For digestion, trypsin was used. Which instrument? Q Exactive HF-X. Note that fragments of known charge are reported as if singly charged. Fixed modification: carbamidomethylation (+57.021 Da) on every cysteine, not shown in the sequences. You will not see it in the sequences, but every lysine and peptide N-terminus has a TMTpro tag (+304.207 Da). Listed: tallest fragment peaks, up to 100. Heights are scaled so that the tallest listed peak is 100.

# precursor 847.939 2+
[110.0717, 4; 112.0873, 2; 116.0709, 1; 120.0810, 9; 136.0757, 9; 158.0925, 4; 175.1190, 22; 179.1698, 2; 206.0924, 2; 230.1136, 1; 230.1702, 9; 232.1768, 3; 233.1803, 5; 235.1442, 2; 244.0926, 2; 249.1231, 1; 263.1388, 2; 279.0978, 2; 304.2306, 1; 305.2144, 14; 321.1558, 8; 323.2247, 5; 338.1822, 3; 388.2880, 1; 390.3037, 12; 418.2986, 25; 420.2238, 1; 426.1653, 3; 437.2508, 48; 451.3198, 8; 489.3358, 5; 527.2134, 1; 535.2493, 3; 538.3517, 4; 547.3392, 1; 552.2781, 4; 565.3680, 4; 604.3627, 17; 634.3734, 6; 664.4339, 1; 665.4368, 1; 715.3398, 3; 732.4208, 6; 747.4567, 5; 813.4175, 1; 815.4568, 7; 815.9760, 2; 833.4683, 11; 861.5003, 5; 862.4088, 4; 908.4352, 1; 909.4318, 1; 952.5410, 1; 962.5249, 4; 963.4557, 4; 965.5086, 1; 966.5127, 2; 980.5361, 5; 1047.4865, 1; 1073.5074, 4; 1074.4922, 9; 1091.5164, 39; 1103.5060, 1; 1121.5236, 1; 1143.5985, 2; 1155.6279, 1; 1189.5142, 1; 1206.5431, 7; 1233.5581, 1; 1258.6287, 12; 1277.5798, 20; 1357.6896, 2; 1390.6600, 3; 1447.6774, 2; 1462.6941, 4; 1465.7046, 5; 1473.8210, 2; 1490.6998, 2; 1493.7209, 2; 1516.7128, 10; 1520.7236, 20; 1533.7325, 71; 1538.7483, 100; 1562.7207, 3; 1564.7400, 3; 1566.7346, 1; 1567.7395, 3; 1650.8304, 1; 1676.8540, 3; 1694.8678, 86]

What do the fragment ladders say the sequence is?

The precursor is at m/z 847.939, its charge is 2+, and its neutral mass is 1693.863 Da.

Reading from the C-terminal end, the y series starts at water plus a proton (19.018):
y1 175.1190: +156.1012 = R
y2 338.1822: +163.0632 = Y
y3 437.2508: +99.0686 = V
y4 552.2781: +115.0273 = D
y5 715.3398: +163.0617 = Y
y6 862.4088: +147.0690 = F
y7 963.4557: +101.0469 = T
y8 1091.5164: +128.0607 = Q
y9 1206.5431: +115.0267 = D
y10 1277.5798: +71.0367 = A
MH+ exceeds the last y ion by 417.29, corresponding to L/I with the terminal +304.21

b series | from N-terminus | start H+ (1.007):
b1 418.2986: +417.2913 = L/I with the terminal +304.21
b2 489.3358: +71.0372 = A
b3 604.3627: +115.0269 = D
b4 732.4208: +128.0581 = Q
b5 833.4683: +101.0475 = T
b6 980.5361: +147.0678 = F
b7 1143.5985: +163.0624 = Y
b8 1258.6287: +115.0302 = D
b9 1357.6896: +99.0609 = V
From: last b ion; to: whole peptide (MH+ - H2O); difference: 319.17 = a gap, perhaps R + Y

For the matched peptide, IADQTFYDVYR, the calculated mass is 1693.864 Da. These steps cannot tell L from I.

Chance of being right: 0.99
Matched peaks:
112.0873 immonium R-NH3
120.0810 immonium F
136.0757 immonium Y
158.0925 y1-NH3
175.1190 y1
230.1136 internal-QT
235.1442 internal-VY-CO
244.0926 internal-DQ
249.1231 internal-TF
263.1388 internal-VY
279.0978 internal-YD
305.2144 intact tag
321.1558 y2-NH3
338.1822 y2
390.3037 a1
418.2986 b1
420.2238 y3-NH3
426.1653 internal-FYD
437.2508 y3
489.3358 b2
527.2134 internal-TFYD
535.2493 y4-NH3
552.2781 y4
604.3627 b3
715.3398 y5
732.4208 b4
815.4568 b5-H2O
833.4683 b5
862.4088 y6
952.5410 a6
962.5249 b6-H2O
963.4557 y7
980.5361 b6
1073.5074 y8-H2O
1074.4922 y8-NH3
1091.5164 y8
1143.5985 b7
1189.5142 y9-NH3
1206.5431 y9
1258.6287 b8
1277.5798 y10
1357.6896 b9
1694.8678 parent